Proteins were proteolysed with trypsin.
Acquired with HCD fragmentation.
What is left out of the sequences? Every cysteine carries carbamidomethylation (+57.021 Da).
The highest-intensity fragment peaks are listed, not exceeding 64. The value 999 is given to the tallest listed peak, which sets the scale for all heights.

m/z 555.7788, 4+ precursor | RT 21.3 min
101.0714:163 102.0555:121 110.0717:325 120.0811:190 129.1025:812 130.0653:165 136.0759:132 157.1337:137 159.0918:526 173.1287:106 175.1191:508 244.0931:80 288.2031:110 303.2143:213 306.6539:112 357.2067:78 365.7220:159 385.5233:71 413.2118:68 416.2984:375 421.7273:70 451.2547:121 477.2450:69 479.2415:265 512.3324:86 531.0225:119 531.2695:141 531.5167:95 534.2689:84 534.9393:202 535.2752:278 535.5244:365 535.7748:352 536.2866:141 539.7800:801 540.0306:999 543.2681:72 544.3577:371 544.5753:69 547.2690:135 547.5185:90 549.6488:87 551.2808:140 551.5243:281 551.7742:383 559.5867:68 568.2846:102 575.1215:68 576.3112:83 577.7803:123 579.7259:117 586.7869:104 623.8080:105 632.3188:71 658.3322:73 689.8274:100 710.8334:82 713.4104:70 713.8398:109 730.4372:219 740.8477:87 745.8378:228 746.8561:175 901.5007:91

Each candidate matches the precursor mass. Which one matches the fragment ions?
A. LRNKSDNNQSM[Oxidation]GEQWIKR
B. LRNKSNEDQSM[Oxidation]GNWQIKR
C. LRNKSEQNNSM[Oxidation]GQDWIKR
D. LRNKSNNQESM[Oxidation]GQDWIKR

It is B, LRNKSNEDQSM[Oxidation]GNWQIKR.

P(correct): 99%
Assigned peaks: {"imm(Q)": 101.0714, "imm(E)": 102.0555, "imm(W)": 159.0918, "y1": 175.1191, "y2": 303.2143, "b6++": 357.2067, "y5++": 365.7220, "b7-NH3++": 413.2118, "y3": 416.2984, "b7++": 421.7273, "y7++": 451.2547, "b8++": 479.2415, "b4": 512.3324, "b9-H2O++": 534.2689, "y9-CH4SO++": 536.2866, "precursor-CH4SO++++": 539.7800, "precursor-CH4SO++++ isotope": 540.0306, "b9++": 543.2681, "y4": 544.3577, "precursor-H2O++++": 551.2808, "precursor-NH3++++": 551.5243, "precursor-NH3++++ isotope": 551.7742, "b14+++": 559.5867, "y9++": 568.2846, "b10-H2O++": 577.7803, "b10++": 586.7869, "y10-NH3++": 623.8080, "y10++": 632.3188, "y11++": 689.8274, "b6": 713.4104, "y5": 730.4372, "b13++": 745.8378, "y7": 901.5007}